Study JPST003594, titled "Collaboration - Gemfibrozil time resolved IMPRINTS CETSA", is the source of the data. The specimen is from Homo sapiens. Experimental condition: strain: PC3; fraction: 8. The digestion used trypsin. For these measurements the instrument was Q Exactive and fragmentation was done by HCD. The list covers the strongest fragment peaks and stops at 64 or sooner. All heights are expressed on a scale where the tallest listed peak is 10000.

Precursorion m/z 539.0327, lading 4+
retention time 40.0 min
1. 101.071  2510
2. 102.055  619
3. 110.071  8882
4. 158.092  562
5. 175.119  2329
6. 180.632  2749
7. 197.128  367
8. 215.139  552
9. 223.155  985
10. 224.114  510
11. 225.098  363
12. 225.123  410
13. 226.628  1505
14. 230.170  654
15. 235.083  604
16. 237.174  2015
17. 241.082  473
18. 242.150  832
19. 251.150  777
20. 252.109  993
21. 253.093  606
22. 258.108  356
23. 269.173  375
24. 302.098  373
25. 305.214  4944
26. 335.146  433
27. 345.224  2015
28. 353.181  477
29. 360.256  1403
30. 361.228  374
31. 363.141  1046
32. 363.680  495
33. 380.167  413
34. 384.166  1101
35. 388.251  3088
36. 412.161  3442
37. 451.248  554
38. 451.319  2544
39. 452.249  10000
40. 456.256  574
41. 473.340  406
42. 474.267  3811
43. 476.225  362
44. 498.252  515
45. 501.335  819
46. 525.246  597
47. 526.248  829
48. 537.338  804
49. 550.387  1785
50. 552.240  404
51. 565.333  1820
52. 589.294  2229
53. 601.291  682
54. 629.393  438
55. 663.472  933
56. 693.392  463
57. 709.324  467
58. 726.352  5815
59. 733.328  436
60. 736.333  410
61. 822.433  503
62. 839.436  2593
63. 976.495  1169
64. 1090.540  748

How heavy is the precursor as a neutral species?
Result 2152.102 Da; calc: (m/z − 1.00728) × 4.

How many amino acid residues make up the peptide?
Peptide length = 15 residues.

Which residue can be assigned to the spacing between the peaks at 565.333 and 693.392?
The residue mass of glutamine (Q) is 128.059, which matches the gap of 128.059.

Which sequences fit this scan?
  [TMTpro]-M[Oxidation]IQELQNHIHDEGLR: very strong

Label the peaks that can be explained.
{"452.249": "b1", "110.071": "imm(H)", "726.352": "y6", "305.214": "tag ion", "474.267": "y4", "839.436": "y7", "101.071": "imm(Q)", "175.119": "y1", "589.294": "y5", "345.224": "y3", "565.333": "b2", "976.495": "y8", "252.109": "internal-NH", "223.155": "internal-HI-CO", "242.150": "internal-IQ", "501.335": "b2-CH4SO", "537.338": "a2", "251.150": "internal-HI", "1090.540": "y9", "601.291": "y10-NH3²⁺", "102.055": "imm(E)", "253.093": "internal-HD", "456.256": "y4-H2O", "158.092": "y1-NH3", "224.114": "internal-NH-CO", "822.433": "b4", "363.680": "y6²⁺", "709.324": "y6-NH3", "693.392": "b3", "629.393": "b3-CH4SO", "380.167": "internal-QNH", "302.098": "internal-DEG", "225.098": "internal-HD-CO", "258.108": "internal-QE"}